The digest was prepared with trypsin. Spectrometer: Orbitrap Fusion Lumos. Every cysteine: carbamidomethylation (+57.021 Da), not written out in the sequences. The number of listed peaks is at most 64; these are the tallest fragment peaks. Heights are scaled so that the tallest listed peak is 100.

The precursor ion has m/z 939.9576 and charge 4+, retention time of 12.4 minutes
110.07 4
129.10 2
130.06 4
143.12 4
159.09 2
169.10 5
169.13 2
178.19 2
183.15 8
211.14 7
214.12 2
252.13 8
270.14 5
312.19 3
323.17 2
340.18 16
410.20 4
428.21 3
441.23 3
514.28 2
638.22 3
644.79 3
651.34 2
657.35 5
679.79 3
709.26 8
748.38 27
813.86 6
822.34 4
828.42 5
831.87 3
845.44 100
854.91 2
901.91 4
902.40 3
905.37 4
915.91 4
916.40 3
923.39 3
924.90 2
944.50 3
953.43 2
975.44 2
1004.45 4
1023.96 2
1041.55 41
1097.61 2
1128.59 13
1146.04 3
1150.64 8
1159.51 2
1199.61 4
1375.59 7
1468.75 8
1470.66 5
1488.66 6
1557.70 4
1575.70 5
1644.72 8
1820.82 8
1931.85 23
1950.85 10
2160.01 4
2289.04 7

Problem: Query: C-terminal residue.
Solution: Arginine, written R.

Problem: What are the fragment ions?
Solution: {"651.34": "y7", "748.38": "y8", "845.44": "y9", "944.50": "y10", "1041.55": "y11", "1128.59": "y12", "1199.61": "y13", "1468.75": "y16", "638.22": "b5", "709.26": "b6", "822.34": "b7", "923.39": "b8", "1159.51": "b10", "644.79": "b11++", "1375.59": "b12", "1488.66": "b13", "1575.70": "b14", "831.87": "b15++", "924.90": "b16++", "975.44": "b17++", "1023.96": "b18++", "2160.01": "b19", "2289.04": "b20", "828.42": "y9-NH3", "905.37": "b8-H2O", "1004.45": "b9-H2O", "679.79": "b12-NH3++", "1470.66": "b13-H2O", "1557.70": "b14-H2O", "1644.72": "b15-H2O", "915.91": "b16-H2O++", "916.40": "b16-NH3++", "1931.85": "b17-H2O", "169.10": "internal-PA", "183.15": "internal-PL-CO", "211.14": "internal-PL", "252.13": "internal-PPG", "270.14": "internal-PAT", "312.19": "internal-TPL", "340.18": "internal-PLE", "428.21": "internal-PATAS", "441.23": "internal-TPLE", "110.07": "Imm-H", "159.09": "Imm-W"}

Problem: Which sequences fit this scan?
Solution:
1. (-17.03)-QMEEHALTVHESLSSWTPLEPATASPVPPGGHAGPR, 99%

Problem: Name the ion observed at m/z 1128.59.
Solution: Peak m/z 1128.59 -> y12: the last 12 residues (SPVPPGGHAGPR), charge 1+.

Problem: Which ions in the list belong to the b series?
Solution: b5, b6, b7, b8, b10, b11, b12, b13, b14, b15, b16, b17, b18, b19 and b20.

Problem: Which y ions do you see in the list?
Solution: y7, y8, y9, y10, y11, y12, y13 and y16.